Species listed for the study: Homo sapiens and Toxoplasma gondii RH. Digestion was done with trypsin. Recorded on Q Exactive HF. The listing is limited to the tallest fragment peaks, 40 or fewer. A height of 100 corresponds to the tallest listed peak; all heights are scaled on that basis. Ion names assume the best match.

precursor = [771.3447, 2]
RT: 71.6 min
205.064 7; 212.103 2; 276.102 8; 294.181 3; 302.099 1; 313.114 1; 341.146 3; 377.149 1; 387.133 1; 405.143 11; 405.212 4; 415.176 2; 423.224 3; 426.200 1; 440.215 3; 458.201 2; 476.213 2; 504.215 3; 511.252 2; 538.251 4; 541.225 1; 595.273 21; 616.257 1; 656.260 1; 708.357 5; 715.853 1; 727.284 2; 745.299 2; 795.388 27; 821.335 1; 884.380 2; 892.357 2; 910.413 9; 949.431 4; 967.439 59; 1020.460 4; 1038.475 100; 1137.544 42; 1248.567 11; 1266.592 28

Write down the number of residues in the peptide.
The peptide is 15 residues long.

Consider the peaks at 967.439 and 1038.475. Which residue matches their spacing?
Observed difference: 71.036. Matching residue: alanine (A). Residue mass: 71.037.

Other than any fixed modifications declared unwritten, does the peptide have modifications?
The answer is yes: oxidation on M1.

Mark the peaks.
294.18 (y2 +FK), 423.22 (y3 +E), 538.25 (y4 +D), 595.27 (y5 +G), 708.36 (y6 +I), 795.39 (y7 +S), 910.41 (y8 +D), 967.44 (y9 +G), 1038.48 (y10 +A), 1137.54 (y11 +V), 1266.59 (y12 +E), 205.06 (b2 +M(+15.99)G), 276.10 (b3 +A), 405.14 (b4 +E), 504.22 (b5 +V), 405.21 (y3-H2O), 949.43 (y9-H2O), 1020.46 (y10-H2O), 1248.57 (y12-H2O), 212.10 (b3-CH4SO), 341.15 (b4-CH4SO), 387.13 (b4-H2O), 440.22 (b5-CH4SO), 511.25 (b6-CH4SO), 377.15 (a4), 302.10 (internal GDE)

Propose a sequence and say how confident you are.
M(+15.99)GAEVAGDSIGDEFK [high]

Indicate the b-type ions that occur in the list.
b2, b3, b4 and b5.

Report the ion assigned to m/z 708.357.
m/z 708.357, ion y6, the last 6 residues (IGDEFK), charge 1+.

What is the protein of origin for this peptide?
40S ribosomal protein S6 (BN1205_008650, B9PVR5, Toxoplasma gondii), residues 32 to 46.

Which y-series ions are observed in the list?
y2, y3, y4, y5, y6, y7, y8, y9, y10, y11 and y12.